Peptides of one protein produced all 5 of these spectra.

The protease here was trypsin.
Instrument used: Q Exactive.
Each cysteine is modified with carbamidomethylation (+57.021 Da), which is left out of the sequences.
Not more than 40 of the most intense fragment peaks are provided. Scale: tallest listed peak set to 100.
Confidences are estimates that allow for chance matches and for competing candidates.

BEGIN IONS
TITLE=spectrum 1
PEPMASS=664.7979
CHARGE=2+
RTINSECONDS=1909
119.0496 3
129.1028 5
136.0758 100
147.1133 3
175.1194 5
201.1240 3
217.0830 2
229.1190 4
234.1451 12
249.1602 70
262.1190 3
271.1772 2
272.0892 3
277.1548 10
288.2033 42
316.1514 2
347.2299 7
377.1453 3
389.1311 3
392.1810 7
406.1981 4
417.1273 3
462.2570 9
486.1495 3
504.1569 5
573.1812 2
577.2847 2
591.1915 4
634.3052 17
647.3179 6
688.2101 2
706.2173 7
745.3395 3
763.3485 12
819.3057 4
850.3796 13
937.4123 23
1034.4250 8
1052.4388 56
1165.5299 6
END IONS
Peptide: YLDSSEGDDISK
Confidence: 99%
Not ruled out: none
Fragment matches: y1 (147.11), y2 (234.15), y3 (347.23), y4 (462.26), y5 (577.28), y6 (634.31), y7 (763.35), y8 (850.38), y9 (937.41), y10 (1052.44), y11 (1165.53), b2 (277.15), b3 (392.18), y1-H2O (129.10), y7-H2O (745.34), y10-H2O (1034.43), a2 (249.16), int(IS) (201.12), int(SE) (217.08), int(LD) (229.12), int(LDS) (316.15), int(SEGD) (389.13), int(EGDD) (417.13), imm Y (136.08)

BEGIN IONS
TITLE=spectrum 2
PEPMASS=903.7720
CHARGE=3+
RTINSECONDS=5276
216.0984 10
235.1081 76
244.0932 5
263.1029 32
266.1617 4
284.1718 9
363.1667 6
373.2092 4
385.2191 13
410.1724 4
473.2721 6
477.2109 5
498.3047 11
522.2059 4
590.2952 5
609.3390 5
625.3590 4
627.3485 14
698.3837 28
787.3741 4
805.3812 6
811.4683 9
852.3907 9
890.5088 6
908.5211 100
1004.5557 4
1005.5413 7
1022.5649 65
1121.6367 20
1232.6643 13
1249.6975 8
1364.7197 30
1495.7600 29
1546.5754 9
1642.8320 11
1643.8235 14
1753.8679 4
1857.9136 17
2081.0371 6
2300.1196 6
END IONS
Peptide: DFFGGSQLSQFMDQVNPLAELTHK
Confidence: 99%
Not ruled out: none
Fragment matches: y2 (284.17), y3 (385.22), y4 (498.30), y5 (627.35), y6 (698.38), y7 (811.47), y8 (908.52), y9 (1022.56), y10 (1121.64), y11 (1249.70), y12 (1364.72), y13 (1495.76), y14 (1642.83), y16 (1857.91), y21 (2300.12), b2 (263.10), b3 (410.17), b8 (852.39), y2-H2O (266.16), y5-H2O (609.34), y8-H2O (890.51), y9-H2O (1004.56), y9-NH3 (1005.54), y11-NH3 (1232.66), y15-NH3 (1753.87), y18-H2O (2081.04), a2 (235.11), int(SQ) (216.10), int(DQ) (244.09), int(SQF) (363.17), int(QFMD) (522.21), int(PLAELT) (625.36), y14 iso1 (1643.82)

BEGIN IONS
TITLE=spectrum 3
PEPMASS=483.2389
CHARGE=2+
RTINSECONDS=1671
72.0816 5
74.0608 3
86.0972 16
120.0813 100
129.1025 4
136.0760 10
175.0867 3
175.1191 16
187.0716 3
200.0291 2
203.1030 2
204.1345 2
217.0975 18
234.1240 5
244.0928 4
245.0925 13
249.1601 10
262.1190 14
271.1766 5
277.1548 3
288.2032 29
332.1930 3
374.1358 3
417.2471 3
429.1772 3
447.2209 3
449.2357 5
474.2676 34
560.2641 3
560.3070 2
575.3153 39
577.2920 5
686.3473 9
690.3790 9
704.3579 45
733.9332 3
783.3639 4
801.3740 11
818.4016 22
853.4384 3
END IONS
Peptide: FNETGEIR
Confidence: 99%
Not ruled out: none
Fragment matches: y1 (175.12), y2 (288.20), y3 (417.25), y4 (474.27), y5 (575.32), y6 (704.36), y7 (818.40), b2 (262.12), y2-NH3 (271.18), y6-H2O (686.35), y7-NH3 (801.37), b2-NH3 (245.09), b3-NH3 (374.14), a2 (234.12), int(GE) (187.07), int(NE) (244.09), imm T (74.06), imm L/I (86.10), imm F (120.08)
Probably mixed in: LYIQAGSSK [z=2] - b2 (277.15), y5 (449.24), y6 (577.29), y7 (690.38), y8 (853.44)

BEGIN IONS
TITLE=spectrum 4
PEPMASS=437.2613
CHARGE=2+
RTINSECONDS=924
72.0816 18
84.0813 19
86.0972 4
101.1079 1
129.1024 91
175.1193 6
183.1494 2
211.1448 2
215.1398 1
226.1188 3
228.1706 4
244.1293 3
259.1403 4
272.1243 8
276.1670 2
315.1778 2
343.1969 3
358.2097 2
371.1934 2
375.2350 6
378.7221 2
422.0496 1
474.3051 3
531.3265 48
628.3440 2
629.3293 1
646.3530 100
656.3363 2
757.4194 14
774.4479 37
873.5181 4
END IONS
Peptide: VKDGVVTR
Confidence: 99%
Not ruled out: none
Fragment matches: y1 (175.12), y2 (276.17), y3 (375.24), y4 (474.31), y5 (531.33), y6 (646.35), y7 (774.45), b2 (228.17), b3 (343.20), y2-NH3 (259.14), y3-NH3 (358.21), y6-H2O (628.34), y6-NH3 (629.33), y7-NH3 (757.42), y7-H2O^2+ (378.72), b2-NH3 (211.14), precursor (873.52), int(KD) (244.13), int(DGV) (272.12), int(DGVV) (371.19), imm V (72.08), imm K-NH3 (84.08), imm K (101.11)

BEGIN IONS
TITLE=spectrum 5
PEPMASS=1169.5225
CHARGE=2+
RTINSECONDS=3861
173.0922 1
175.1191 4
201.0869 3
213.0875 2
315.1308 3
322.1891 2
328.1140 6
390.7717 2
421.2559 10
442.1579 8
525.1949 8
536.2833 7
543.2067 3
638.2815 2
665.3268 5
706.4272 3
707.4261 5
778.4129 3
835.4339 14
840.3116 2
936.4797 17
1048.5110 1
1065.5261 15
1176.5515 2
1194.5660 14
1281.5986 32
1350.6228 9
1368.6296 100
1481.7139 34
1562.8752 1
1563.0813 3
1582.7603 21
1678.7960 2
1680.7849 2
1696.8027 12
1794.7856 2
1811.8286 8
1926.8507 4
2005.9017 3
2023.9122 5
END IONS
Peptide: AENPDDNTISSEETGLEDVFR
Confidence: 99%
Not ruled out: none
Fragment matches: y1 (175.12), y2 (322.19), y3 (421.26), y4 (536.28), y5 (665.33), y6 (778.41), y7 (835.43), y8 (936.48), y9 (1065.53), y10 (1194.57), y11 (1281.60), y12 (1368.63), y13 (1481.71), y14 (1582.76), y15 (1696.80), y16 (1811.83), y17 (1926.85), y18 (2023.91), b2 (201.09), b3 (315.13), y10-H2O (1176.55), y12-H2O (1350.62), y15-H2O (1678.80), y18-H2O (2005.90), a2 (173.09), int(PD) (213.09), int(PDD) (328.11), int(NPDD) (442.16), int(PDDNT) (543.21)

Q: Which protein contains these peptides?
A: DNA-directed RNA polymerase subunit beta (rpoB, A0A0B7GX19, Treponema phagedenis).

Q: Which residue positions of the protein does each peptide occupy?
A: AENPDDNTISSEETGLEDVFR (47-67), FNETGEIR (119-126), YLDSSEGDDISK (315-326), DFFGGSQLSQFMDQVNPLAELTHK (471-494), VKDGVVTR (561-568).

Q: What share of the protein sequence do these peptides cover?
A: The covered part amounts to 73 of 1174 residues (6%).